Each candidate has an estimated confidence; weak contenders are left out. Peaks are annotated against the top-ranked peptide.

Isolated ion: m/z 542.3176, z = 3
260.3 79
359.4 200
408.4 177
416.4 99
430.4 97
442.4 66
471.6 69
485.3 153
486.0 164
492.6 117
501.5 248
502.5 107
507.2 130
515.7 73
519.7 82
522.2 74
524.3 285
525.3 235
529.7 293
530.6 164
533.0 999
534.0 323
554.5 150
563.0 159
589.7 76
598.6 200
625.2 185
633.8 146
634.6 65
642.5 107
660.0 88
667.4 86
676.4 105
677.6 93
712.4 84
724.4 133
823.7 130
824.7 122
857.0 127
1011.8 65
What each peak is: 359.4 -> y3, 430.4 -> y4, 501.5 -> y5, 492.6 -> y10++, 712.4 -> y14++, 642.5 -> b6, 442.4 -> b9++, 1011.8 -> b10, 563.0 -> b11++, 598.6 -> b12++, 533.0 -> y11-H2O++, 589.7 -> b12-H2O++, 625.2 -> b13-H2O++, 502.5 -> y5 iso1
Assignment: TTILNVLAGQLAASPR
Confidence: 0.90
PTMs: none | Elemental formula: C71H125N21O22 | Share of listed intensity explained: 43% | Bonds covered: 7 of 15 | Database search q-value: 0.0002 | Precursor neutral mass: 1623.931 Da | Stretches of unproven order: I3-V6, L7-G9, S14-R16

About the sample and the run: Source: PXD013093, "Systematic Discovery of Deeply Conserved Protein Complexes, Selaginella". Sample origin: Selaginella moellendorffii. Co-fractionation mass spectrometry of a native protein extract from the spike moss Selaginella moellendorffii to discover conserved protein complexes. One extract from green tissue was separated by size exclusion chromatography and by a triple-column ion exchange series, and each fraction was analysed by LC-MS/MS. Sample conditions: run type: fraction series; material: green tissue; extract: native protein extract, size exclusion chromatography; fraction: SEC fraction 05. Digestion of the proteins employed trypsin. The mass spectrometer used for acquisition was Orbitrap Fusion Lumos. Fragment masses are of low resolution, good to about 0.5 m/z.